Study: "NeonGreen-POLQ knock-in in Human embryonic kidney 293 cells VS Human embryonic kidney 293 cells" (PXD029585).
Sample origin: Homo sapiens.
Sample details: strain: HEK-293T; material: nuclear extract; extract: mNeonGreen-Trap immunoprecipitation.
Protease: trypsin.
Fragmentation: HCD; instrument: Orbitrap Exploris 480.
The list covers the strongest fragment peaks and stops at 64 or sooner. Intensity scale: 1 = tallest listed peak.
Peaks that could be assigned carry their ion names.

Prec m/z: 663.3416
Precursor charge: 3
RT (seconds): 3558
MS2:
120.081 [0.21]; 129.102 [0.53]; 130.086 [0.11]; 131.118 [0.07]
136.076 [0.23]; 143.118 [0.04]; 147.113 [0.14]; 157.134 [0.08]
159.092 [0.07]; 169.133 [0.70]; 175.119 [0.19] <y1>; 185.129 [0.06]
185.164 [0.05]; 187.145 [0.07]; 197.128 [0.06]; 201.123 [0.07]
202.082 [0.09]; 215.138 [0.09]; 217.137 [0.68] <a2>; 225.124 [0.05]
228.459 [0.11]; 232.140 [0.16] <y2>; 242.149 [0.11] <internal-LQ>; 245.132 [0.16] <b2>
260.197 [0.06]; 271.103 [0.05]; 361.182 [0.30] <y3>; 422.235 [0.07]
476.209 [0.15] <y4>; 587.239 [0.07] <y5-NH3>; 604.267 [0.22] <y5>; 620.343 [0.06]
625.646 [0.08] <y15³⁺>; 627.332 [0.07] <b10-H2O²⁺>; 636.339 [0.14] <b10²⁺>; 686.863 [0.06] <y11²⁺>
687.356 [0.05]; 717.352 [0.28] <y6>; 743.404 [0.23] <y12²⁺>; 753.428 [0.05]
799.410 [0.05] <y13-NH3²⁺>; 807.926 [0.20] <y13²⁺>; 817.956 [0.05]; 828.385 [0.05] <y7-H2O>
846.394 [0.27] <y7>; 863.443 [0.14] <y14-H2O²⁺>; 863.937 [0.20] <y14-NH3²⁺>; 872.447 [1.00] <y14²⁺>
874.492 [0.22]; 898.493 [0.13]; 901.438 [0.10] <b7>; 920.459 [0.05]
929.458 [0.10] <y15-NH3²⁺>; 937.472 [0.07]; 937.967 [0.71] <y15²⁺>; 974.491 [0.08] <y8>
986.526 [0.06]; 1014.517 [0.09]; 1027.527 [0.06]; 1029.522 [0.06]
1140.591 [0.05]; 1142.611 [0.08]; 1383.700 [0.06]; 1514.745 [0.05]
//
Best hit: LMEEIRELKELQDEGR
Reliability: confident
Other contenders: n/a
Theoretical neutral mass: 1987.0044 Da
Matched intensity: 58%
Backbone bonds with an ion: 14 of 15
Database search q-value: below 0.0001
From protein: Zinc finger protein 644 (ZNF644, Q9H582)
Protein positions: 477-492
Order taken from the database: R6-E7